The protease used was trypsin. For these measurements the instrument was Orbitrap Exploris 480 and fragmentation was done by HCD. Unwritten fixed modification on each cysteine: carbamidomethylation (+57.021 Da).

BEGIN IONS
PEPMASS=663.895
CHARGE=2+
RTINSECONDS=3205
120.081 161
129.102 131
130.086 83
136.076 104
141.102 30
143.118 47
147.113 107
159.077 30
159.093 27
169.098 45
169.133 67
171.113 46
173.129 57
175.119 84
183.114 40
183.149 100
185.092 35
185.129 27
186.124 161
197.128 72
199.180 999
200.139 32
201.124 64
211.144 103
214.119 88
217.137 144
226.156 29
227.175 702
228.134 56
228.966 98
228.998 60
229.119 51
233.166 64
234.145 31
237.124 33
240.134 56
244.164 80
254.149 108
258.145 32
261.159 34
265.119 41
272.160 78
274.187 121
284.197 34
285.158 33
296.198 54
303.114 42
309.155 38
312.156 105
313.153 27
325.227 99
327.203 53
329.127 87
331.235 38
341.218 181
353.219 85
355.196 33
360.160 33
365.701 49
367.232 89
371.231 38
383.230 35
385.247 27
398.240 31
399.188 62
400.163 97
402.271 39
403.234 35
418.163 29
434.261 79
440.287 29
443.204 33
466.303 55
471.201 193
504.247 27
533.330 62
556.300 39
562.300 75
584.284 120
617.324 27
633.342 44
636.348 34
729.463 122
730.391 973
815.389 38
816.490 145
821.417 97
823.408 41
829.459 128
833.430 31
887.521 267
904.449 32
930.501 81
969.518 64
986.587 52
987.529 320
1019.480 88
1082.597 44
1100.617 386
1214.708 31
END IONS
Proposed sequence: ILLGTVPACAALK (almost certain)
Chemical formula: C60H107N15O16S | Calculated monoisotopic mass: 1325.7741 Da | Share of listed intensity explained: 59% | Backbone bonds with an ion: 10 of 12 | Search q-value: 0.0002 | Measured neutral mass: 1325.775 Da
Peak identities:
m/z 147.11: y1
m/z 331.24: y3
m/z 402.27: y4
m/z 562.30: y5
m/z 633.34: y6
m/z 730.39: y7
m/z 365.70: y7^2+
m/z 829.46: y8
m/z 930.50: y9
m/z 987.53: y10
m/z 1100.62: y11
m/z 227.18: b2
m/z 129.10: y1-H2O
m/z 130.09: y1-NH3
m/z 385.25: y4-NH3
m/z 969.52: y10-H2O
m/z 1082.60: y11-H2O
m/z 199.18: a2
m/z 141.10: internal PA-CO
m/z 143.12: internal LG-CO
m/z 159.08: internal GT
m/z 169.10: internal PA
m/z 169.13: internal VP-CO
m/z 171.11: internal LG
m/z 173.13: internal TV-CO
m/z 183.11: internal TV-H2O
m/z 185.13: internal AL
m/z 197.13: internal VP
m/z 201.12: internal TV
m/z 240.13: internal GTV-H2O
m/z 254.15: internal LGT-H2O
m/z 258.15: internal GTV
m/z 272.16: internal LGT
m/z 284.20: internal LLG
m/z 303.11: internal ACA
m/z 329.13: internal PAC
m/z 355.20: internal GTVP
m/z 371.23: internal LGTV
m/z 400.16: internal PACA
m/z 471.20: internal PACAA
m/z 584.28: internal PACAAL